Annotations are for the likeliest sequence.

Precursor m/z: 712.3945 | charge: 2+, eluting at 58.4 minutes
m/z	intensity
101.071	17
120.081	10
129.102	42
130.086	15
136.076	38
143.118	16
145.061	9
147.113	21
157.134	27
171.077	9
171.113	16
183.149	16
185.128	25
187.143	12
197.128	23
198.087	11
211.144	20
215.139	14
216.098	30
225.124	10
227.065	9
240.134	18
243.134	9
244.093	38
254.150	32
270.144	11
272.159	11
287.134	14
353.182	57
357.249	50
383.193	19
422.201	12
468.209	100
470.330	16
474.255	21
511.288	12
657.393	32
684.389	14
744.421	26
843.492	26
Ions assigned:
- y1+, 147.113
- y6+, 657.393
- y7+, 744.421
- y8+, 843.492
- b2+, 225.124
- b3+, 353.182
- b4+, 468.209
- y1-H2O+, 129.102
- y1-NH3+, 130.086
- a2+, 197.128
- internal-PGV, 254.150
- internal-PGVE, 383.193
- internal-PGVEK, 511.288
- imm(Q), 101.071
Proposed sequence: (pyro)-QIQDIVSPGVEKK
Est. probability: 0.99
PTMs: cyclisation to pyroglutamate on the N-terminus
Formula: C63H106N16O21
Monoisotopic mass: 1422.7718 Da
Mass error: +1.8 ppm
Explained intensity: 48%
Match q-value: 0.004
Protein: TIR domain protein (BG04_4572, A0A0B6AD42)
Residues: 121-133
Neutral mass: 1422.774 Da

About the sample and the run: The specimen is from Priestia megaterium NBRC 15308 = ATCC 14581. Peptides were produced with trypsin as the protease. Source instrument: Q Exactive.